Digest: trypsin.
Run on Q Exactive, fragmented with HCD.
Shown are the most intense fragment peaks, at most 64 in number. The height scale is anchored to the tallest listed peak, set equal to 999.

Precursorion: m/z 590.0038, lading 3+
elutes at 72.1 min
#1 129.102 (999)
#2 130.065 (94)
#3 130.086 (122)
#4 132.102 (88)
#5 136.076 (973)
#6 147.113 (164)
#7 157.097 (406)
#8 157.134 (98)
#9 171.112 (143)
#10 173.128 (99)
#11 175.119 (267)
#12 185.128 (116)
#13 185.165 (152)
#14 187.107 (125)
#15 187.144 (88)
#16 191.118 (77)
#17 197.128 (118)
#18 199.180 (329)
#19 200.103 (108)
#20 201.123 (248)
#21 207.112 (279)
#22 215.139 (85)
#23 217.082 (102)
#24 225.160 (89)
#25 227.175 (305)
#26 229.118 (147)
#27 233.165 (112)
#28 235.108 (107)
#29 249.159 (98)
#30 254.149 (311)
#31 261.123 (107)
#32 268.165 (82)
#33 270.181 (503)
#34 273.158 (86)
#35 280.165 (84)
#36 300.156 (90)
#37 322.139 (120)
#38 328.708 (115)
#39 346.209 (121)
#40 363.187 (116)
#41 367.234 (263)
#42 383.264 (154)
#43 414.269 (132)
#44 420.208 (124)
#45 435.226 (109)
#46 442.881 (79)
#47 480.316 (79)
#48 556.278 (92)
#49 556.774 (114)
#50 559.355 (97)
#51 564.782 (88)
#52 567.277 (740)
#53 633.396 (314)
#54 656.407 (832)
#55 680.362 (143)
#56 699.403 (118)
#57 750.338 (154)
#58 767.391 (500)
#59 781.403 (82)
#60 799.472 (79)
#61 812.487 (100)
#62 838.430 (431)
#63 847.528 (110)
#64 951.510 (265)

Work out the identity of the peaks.
- 147.113: y1
- 363.187: y3
- 420.208: y4
- 567.277: y5
- 680.362: y6
- 767.391: y7
- 838.430: y8
- 951.510: y9
- 157.097: b2
- 270.181: b3
- 383.264: b4
- 130.086: y1-NH3
- 799.472: b8-H2O
- 129.102: a2
- 157.134: internal LA-CO
- 173.128: internal LS-CO
- 185.128: internal LA
- 199.180: internal LI-CO
- 201.123: internal LS
- 207.112: internal AY-CO
- 217.082: internal SE
- 227.175: internal LI
- 235.108: internal AY
- 322.139: internal SAY
- 435.226: internal LSAY
- 136.076: imm. Y

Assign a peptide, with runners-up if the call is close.
  GVLILSAYLASLFGSEK - very high, 99%

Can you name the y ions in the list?
y1, y3, y4, y5, y6, y7, y8 and y9.

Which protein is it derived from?
endopeptidase La (VSAL_II0840, B6ESA7), residues 615 to 631.

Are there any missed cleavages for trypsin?
It has none.